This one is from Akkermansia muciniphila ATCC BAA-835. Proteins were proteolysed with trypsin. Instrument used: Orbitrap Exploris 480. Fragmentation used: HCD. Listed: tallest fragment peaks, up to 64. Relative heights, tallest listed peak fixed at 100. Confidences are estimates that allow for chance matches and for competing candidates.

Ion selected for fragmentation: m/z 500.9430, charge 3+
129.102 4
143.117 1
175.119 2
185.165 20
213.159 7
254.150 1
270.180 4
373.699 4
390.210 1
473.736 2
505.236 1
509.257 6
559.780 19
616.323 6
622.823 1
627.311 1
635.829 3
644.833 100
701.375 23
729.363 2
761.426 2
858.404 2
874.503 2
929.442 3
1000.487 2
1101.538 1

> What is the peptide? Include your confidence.
VLGLTAAEAREQSR
Certainty: near certain, 99%
Next best: nothing close

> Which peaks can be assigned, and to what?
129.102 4 ?
143.117 1 ?
175.119 2 y1
185.165 20 a2
213.159 7 b2
254.150 1 ?
270.180 4 b3
373.699 4 y6²⁺
390.210 1 y3
473.736 2 y8²⁺
505.236 1 ?
509.257 6 y9²⁺
559.780 19 y10²⁺
616.323 6 y11²⁺
622.823 1 ?
627.311 1 ?
635.829 3 y12-H2O²⁺
644.833 100 y12²⁺
701.375 23 y13²⁺
729.363 2 y6-NH3
761.426 2 ?
858.404 2 y7-NH3
874.503 2 ?
929.442 3 y8-NH3
1000.487 2 y9-NH3
1101.538 1 ?